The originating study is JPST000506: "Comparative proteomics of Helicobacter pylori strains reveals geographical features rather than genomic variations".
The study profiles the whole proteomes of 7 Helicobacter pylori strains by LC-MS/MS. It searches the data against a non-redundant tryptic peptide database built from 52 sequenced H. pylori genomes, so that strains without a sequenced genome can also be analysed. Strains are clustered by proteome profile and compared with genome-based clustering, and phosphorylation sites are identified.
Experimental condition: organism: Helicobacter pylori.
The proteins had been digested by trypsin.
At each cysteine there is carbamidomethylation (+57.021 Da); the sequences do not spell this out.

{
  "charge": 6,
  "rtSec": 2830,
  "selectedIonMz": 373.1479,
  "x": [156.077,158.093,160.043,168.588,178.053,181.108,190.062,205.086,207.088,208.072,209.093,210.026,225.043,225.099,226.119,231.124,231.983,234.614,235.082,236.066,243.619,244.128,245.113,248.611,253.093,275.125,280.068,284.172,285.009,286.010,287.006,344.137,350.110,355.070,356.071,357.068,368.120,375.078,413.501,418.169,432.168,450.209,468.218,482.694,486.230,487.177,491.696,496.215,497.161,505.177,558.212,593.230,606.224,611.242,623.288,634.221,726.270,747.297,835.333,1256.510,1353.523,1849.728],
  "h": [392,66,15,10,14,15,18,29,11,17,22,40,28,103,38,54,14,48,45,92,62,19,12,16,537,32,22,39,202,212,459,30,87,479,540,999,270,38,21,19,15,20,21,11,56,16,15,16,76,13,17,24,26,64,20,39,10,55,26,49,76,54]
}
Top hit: DHDDKDHDHHDEDHSDKH, confident, 98%
Formula: C88H120N32O38; Monoisotopic mass: 2232.8441 Da; Precursor mass error: -0.2 ppm; Intensity explained: 36%; Backbone bonds with an ion: 12 of 17; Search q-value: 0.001
Fragment matches:
mz,ion
253.093,b2
156.077,y1
368.120,b3
225.099,a2
350.110,b3-H2O
1353.523,y11-H2O
497.161,internal HDED
611.242,b5
243.619,y4++
486.230,y4
1849.728,y15-NH3
1256.510,y10
234.614,y4-H2O++
235.082,b2-H2O
284.172,y2
593.230,b5-H2O
468.218,y4-H2O
623.288,y5
558.212,b9++
496.215,internal HDDK
491.696,y8++
432.168,b7++
505.177,internal DHDH
482.694,y8-H2O++
726.270,b6